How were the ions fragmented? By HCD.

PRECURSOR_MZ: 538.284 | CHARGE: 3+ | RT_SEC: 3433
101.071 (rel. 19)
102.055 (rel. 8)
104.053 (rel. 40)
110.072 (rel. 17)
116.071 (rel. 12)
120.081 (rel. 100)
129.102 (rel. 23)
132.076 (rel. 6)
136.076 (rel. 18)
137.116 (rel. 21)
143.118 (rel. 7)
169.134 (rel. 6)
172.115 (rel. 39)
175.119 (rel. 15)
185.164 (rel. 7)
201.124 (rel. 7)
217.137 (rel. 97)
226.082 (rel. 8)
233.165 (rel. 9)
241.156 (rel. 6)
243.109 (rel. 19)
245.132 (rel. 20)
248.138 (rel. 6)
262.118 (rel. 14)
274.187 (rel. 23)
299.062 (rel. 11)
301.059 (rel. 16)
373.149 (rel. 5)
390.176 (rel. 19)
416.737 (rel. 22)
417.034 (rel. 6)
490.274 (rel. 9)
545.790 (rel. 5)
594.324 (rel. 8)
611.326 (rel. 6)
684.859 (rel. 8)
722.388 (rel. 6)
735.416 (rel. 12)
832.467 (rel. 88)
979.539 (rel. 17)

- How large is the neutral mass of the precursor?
  Taking the proton mass 1.00728 off the m/z and then multiplying by 3 gives 1611.830 Da.

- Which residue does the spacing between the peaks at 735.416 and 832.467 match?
  It works out to 97.051, which fits proline (P) (residue mass 97.053).

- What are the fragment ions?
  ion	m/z
imm(Q)	101.071
imm(E)	102.055
imm(M)	104.053
imm(F)	120.081
y1	175.119
a2	217.137
int(NQ)	243.109
b2	245.132
int(FN)	262.118
y2	274.187
int(FNQ)	390.176
y7++	416.737
y8++	490.274
y9-NH3++	545.790
y10++	611.326
y11++	684.859
y6	735.416
y7	832.467
y8	979.539

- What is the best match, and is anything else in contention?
  MLFNQFPGFKEVR
Estimated probability: 0.99

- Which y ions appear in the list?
  y1, y2, y6, y7, y8, y10 and y11.

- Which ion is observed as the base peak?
  m/z 120.081 represents imm(F), namely the immonium ion of phenylalanine.